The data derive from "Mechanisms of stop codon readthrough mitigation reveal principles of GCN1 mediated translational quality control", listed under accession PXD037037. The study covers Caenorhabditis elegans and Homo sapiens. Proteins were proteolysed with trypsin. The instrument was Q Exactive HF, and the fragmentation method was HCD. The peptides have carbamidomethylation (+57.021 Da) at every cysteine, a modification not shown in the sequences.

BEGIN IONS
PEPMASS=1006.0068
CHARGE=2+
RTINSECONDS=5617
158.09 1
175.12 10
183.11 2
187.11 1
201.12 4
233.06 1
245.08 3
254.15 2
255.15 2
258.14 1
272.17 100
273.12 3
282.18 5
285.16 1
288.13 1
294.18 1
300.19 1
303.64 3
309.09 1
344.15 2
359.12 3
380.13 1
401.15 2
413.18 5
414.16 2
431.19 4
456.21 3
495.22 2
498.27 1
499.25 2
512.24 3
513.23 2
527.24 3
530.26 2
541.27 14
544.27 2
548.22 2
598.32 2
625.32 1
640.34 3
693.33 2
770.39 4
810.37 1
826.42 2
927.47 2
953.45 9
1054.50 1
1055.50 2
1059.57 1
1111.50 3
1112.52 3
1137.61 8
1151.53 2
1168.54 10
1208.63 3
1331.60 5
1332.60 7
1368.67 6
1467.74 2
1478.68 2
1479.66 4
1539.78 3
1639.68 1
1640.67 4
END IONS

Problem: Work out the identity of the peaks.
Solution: y1 +R (175.12); y2 +P (272.17); y5 +PGD (541.27); y6 +V (640.34); y7 +W (826.42); y8 +T (927.47); y10 +PL (1137.61); y11 +A (1208.63); y12 +C (1368.67); y13 +V (1467.74); b2 +IS (201.12); b6 (544.27); y1-NH3 (158.09); y2-NH3 (255.15); b2-H2O (183.11); b3-H2O (254.15); b6-NH3 (527.24); b10-H2O (953.45); int. APL (282.18); int. NAV (285.16); int. TW (288.13); int. ASNA (344.15); int. PLTW (498.27)

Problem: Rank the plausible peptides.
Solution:
1. ISASNAVCAPLTWVPGDPR (0.99)

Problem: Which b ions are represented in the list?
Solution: b2 and b6.

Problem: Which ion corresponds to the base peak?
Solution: The ion at m/z 272.17 is y2, corresponding to the last 2 residues (PR), charge 1+.